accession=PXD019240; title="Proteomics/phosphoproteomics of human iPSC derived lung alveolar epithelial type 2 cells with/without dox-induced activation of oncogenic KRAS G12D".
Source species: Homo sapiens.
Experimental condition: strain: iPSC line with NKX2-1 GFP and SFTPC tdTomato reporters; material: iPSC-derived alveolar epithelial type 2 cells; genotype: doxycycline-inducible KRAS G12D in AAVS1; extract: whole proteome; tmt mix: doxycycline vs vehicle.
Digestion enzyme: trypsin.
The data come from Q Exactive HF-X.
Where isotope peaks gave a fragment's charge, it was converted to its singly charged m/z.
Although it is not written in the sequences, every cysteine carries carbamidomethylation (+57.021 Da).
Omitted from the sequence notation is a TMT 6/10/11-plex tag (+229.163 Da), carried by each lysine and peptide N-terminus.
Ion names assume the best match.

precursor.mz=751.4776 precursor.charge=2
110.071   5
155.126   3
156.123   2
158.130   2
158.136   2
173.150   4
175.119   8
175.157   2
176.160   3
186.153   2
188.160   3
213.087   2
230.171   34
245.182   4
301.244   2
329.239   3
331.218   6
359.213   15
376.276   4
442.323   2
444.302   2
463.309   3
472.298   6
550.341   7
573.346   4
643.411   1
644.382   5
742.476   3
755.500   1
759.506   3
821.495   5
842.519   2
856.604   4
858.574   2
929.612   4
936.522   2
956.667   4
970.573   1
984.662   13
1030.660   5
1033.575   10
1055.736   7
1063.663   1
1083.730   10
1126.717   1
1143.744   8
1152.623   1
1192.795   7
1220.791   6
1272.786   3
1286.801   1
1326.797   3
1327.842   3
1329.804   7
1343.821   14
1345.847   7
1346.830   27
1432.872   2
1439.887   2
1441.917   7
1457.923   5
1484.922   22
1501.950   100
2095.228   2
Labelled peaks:
y1 +R	175.119
y4 +VQK	759.506
y5 +V	858.574
y6 +A	929.612
y7 +T	1030.660
y8 +L	1143.744
b1 +E	359.213
b2 +L	472.298
b3 +T	573.346
b4 +A	644.382
b6 +VV	842.519
b7 +Q	970.573
b8 +K	1327.842
y3-NH3	643.411
y8-NH3	1126.717
a1	331.218
a2	444.302
parent-H2O++	742.476
parent	1501.950
tag ion	230.171
Candidates, best first:
  ELTAVVQKR (confidence 0.99)
Mods: only the fixed ones
Elemental formula: C61[13C]8H122N16[15N]2O18
Calculated monoisotopic mass: 1500.9394 Da
Error: +0.9 ppm
Backbone bonds with an ion: 8 of 8
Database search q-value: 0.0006
Protein: Small ribosomal subunit protein uS3 (RPS3, P23396)
Organism: Homo sapiens
Observed mass: 1500.941 Da